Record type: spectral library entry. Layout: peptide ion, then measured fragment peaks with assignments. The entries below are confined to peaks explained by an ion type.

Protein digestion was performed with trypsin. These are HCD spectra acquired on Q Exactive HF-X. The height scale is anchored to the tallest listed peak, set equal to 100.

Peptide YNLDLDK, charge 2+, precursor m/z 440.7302
129.104 55 (y1-H2O)
130.088 12 (y1-NH3)
136.077 100 (imm. Y)
147.115 22 (y1)
244.131 4 (y2-H2O)
261.091 7 (b2-NH3)
262.144 15 (y2)
278.117 12 (b2)
343.165 4 (int(NLD))
375.229 12 (y3)
490.257 12 (y4)
603.343 20 (y5)
700.360 13 (y6-NH3)
717.387 20 (y6)
Confidence in the match: 0.99

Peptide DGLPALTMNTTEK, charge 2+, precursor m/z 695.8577
129.104 17 (y1-H2O)
130.088 8 (y1-NH3)
141.104 24 (int(PA-CO))
147.115 19 (y1)
169.099 50 (int(PA))
173.058 8 (b2)
185.130 3 (int(AL))
258.148 12 (a3)
276.158 3 (y2)
282.185 17 (int(LPA))
286.143 13 (b3)
377.206 3 (y3)
426.240 2 (a5)
454.235 5 (b5)
478.259 5 (y4)
544.284 13 (y10-H2O^2)
553.288 100 (y10^2)
575.280 3 (y5-NH3)
592.302 9 (y5)
723.343 17 (y6)
824.390 45 (y7)
937.475 46 (y8)
1008.516 30 (y9)
1087.557 3 (y10-H2O)
1105.569 62 (y10)
Confidence in the match: 0.99